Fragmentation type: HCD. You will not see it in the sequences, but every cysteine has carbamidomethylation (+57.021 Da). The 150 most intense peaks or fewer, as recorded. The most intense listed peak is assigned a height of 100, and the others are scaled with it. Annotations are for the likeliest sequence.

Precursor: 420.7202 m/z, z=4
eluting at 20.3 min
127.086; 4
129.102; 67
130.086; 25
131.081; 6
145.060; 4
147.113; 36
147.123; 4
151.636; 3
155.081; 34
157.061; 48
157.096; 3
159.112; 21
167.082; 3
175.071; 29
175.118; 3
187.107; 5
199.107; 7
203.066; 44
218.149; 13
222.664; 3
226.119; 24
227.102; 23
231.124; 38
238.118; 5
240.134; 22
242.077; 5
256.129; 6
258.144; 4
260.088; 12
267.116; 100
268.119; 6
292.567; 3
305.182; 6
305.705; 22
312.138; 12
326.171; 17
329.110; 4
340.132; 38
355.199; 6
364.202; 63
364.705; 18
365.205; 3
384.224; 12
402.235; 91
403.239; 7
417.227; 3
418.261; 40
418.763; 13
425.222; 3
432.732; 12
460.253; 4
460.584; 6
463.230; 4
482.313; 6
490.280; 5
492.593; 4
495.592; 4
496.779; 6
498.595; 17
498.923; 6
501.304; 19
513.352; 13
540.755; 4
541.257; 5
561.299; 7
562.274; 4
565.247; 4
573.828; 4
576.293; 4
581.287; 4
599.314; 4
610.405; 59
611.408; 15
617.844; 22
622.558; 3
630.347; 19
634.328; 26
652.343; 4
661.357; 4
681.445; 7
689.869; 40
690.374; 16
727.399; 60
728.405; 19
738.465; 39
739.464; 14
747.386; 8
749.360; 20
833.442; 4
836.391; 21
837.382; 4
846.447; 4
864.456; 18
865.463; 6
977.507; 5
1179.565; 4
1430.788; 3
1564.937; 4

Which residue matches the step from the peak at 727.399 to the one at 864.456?
The gap equals 137.057 and corresponds to histidine (H), which has a residue mass of 137.059.

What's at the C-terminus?
Lysine, written K.

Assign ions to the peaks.
129.102 → y1-H2O
130.086 → y1-NH3
147.113 → y1
159.112 → a2
187.107 → b2
218.149 → y2
238.118 → internal PSA-H2O
240.134 → internal GSL-H2O
242.077 → internal SDG-H2O
256.129 → internal PSA
258.144 → internal GSL
260.088 → internal SDG
305.182 → y3
326.171 → internal PEV
355.199 → y7-H2O^2
364.202 → y7^2
364.705 → y7^2 13C
365.205 → y7^2 13C2
384.224 → y4-H2O
402.235 → y4
403.239 → y4 13C
432.732 → y8^2
460.253 → y13^3
460.584 → y13^3 13C
463.230 → internal HPEV
496.779 → y9^2
498.595 → y14^3
501.304 → y5
541.257 → b6-H2O
561.299 → y10^2
617.844 → y11^2
630.347 → y6
661.357 → y12^2
689.869 → y13^2
690.374 → y13^2 13C
727.399 → y7
728.405 → y7 13C
747.386 → y14^2
846.447 → y8-H2O
864.456 → y8
865.463 → y8 13C
1179.565 → b11

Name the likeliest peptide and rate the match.
VSDGSLEKHPEVPSAK
Probability: 99%

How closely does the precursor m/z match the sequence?
The error is -0.5 ppm, given a calculated m/z of 420.7204.